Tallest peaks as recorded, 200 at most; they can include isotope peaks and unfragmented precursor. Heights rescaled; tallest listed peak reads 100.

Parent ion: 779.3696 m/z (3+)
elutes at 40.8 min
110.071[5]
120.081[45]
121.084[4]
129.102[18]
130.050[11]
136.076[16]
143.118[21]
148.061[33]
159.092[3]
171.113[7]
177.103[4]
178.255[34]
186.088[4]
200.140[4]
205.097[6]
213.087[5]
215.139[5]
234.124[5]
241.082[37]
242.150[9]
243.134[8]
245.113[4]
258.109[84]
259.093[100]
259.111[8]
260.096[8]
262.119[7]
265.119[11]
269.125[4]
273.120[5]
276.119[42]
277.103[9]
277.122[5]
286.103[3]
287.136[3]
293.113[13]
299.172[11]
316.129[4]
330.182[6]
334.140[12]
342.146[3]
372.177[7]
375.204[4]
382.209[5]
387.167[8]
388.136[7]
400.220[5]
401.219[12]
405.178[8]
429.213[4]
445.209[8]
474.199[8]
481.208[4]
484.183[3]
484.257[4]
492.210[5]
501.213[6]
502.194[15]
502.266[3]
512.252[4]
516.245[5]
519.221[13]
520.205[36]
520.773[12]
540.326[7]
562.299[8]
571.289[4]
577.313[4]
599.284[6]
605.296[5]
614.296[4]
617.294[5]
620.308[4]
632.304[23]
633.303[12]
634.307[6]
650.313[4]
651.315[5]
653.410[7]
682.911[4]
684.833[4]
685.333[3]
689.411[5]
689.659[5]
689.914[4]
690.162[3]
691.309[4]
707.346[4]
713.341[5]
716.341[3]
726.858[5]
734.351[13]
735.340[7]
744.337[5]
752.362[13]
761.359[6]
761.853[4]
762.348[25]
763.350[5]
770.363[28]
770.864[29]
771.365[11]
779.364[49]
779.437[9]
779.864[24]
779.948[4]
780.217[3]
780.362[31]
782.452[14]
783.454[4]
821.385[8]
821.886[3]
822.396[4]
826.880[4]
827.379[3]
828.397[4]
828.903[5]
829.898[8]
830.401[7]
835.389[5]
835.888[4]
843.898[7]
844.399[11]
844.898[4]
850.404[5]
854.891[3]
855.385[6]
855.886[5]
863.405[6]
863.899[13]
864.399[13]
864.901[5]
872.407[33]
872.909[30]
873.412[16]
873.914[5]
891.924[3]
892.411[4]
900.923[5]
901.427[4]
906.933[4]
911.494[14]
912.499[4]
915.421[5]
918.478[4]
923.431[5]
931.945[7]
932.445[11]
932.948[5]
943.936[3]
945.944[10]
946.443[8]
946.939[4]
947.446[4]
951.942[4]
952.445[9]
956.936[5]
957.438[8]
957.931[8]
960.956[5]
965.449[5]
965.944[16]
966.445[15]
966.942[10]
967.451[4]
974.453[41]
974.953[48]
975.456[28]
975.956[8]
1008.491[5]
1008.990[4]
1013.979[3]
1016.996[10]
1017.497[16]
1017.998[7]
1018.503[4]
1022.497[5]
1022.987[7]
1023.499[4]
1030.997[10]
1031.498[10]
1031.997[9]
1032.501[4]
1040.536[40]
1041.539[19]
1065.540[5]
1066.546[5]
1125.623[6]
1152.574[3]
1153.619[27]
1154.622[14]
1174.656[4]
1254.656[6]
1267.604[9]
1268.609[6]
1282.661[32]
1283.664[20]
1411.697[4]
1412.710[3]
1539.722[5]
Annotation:
  148.06 y(1) +E
  276.12 y(2) +Q
  650.31 y(6)
  1022.50 y(18)^2+
  293.11 b(2) +YE
  562.30 b(4) +LR
  918.48 b(7) +KNN
  1065.54 b(8) +F
  1152.57 b(9) +S
  1267.60 b(10) +D
  684.83 b(11)^2+ +T
  713.34 b(12)^2+ +G
  1539.72 b(13) +N
  770.36 b(13)^2+
  843.90 b(14)^2+ +F
  872.41 b(15)^2+ +G
  945.94 b(16)^2+ +F
  974.45 b(17)^2+ +G
  1031.00 b(18)^2+ +I
  130.05 y(1)-H2O
  258.11 y(2)-H2O
  259.09 y(2)-NH3
  372.18 y(3)-NH3
  632.30 y(6)-H2O
  957.44 y(17)-NH3^2+
  1013.98 y(18)-NH3^2+
  761.36 b(13)-H2O^2+
  835.39 b(14)-NH3^2+
  863.41 b(15)-H2O^2+
  863.90 b(15)-NH3^2+
  965.45 b(17)-H2O^2+
  265.12 a(2)
  143.12 internal GI-CO
  171.11 internal GI
  177.10 internal FG-CO
  205.10 internal FG
  215.14 internal EL-CO
  234.12 internal NF-CO
  242.15 internal IQ
  243.13 internal EL
  262.12 internal NF
  273.12 internal TGN
  299.17 internal GIQ
  375.20 internal GFGI
  120.08 immonium F
  136.08 immonium Y
  121.08 immonium F isotope
  259.11 y(2)-H2O isotope
  260.10 y(2)-NH3 isotope
  277.12 y(2) isotope
  633.30 y(6)-H2O isotope
  634.31 y(6)-H2O 2nd isotope
  685.33 b(11)^2+ isotope
  770.86 b(13)^2+ isotope
  771.37 b(13)^2+ 2nd isotope
  835.89 b(14)-NH3^2+ isotope
  844.40 b(14)^2+ isotope
  844.90 b(14)^2+ 2nd isotope
  864.40 b(15)-NH3^2+ isotope
  864.90 b(15)-NH3^2+ 2nd isotope
  872.91 b(15)^2+ isotope
  873.41 b(15)^2+ 2nd isotope
  873.91 b(15)^2+ 3rd isotope
  946.44 b(16)^2+ isotope
  946.94 b(16)^2+ 2nd isotope
  947.45 b(16)^2+ 3rd isotope
  957.93 y(17)-NH3^2+ isotope
  974.95 b(17)^2+ isotope
  975.46 b(17)^2+ 2nd isotope
  975.96 b(17)^2+ 3rd isotope
  1031.50 b(18)^2+ isotope
  1032.00 b(18)^2+ 2nd isotope
  1032.50 b(18)^2+ 3rd isotope
  1066.55 b(8) isotope
  1268.61 b(10) isotope
Putative peptide: YELRKNNFSDTGNFGFGIQE
Conf.: very high
Precursor error: +0.0 ppm; Share of listed intensity explained: 49%; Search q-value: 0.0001; Organism: Homo sapiens; Measured neutral mass: 2335.087 Da

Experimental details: Biological source: Homo sapiens. The study examines how ACAD10 and ACAD11 metabolize 4-hydroxy fatty acids and how ACAD10 is internally cleaved during maturation. This dataset contains proteomic analysis of HA-tagged ACAD10 pulled down from HepG2 cells, used to map the internal cleavage site of ACAD10 by searching with trypsin or GluC (semi-specific) digestion settings. The protease used was Glu-C. For these measurements the instrument was Orbitrap Fusion Lumos and fragmentation was done by HCD.